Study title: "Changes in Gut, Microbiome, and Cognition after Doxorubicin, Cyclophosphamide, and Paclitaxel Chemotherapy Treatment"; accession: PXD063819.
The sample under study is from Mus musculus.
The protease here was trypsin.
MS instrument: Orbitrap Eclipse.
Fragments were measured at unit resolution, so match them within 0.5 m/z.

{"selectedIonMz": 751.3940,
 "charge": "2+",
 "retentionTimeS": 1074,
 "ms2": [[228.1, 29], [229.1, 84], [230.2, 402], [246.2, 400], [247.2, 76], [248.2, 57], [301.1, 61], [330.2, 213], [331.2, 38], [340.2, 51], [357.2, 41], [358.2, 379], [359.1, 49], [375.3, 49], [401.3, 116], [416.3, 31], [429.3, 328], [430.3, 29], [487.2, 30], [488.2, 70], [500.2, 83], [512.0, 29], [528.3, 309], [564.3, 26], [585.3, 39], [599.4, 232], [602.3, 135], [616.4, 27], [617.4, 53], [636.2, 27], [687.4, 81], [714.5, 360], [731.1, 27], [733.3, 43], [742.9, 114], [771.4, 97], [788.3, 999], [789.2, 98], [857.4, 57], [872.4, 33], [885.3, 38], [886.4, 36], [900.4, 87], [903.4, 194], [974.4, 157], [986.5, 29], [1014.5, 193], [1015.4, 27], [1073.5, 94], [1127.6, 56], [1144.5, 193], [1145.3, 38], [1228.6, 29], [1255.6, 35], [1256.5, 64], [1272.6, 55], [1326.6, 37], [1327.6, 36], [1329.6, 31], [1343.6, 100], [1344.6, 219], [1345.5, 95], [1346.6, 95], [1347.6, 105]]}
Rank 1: (tmt)-GAALGATESEGPGR
Confidence: 99%
Modifications: a TMT 6/10/11-plex tag on the N-terminus | Elemental formula: C59[13C]4H105N18[15N]O23 | Calculated mass: 1500.7735 Da | Precursor error: -0.1 ppm | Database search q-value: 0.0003 | Source protein: Potassium/sodium hyperpolarization-activated cyclic nucleotide-gated channel 4 (Hcn4, O70507) | Species: Mus musculus | Measured neutral mass: 1500.773 Da | Residues the ladder does not order: G1-A2, L4-G5, A6-T7, S9-R14
Ions assigned: 602.3 y(6)+, 903.4 y(9)+, 1073.5 y(11)+, 1144.5 y(12)+, 358.2 b(2)+, 429.3 b(3)+, 599.4 b(5)+, 771.4 b(7)+, 900.4 b(8)+, 585.3 y(6)-NH3+, 885.3 y(9)-H2O+, 528.3 y(11)-H2O++, 1127.6 y(12)-NH3+, 340.2 b(2)-H2O+, 330.2 a(2)+, 401.3 a(3)+, 359.1 b(2)+ isotope, 430.3 b(3)+ isotope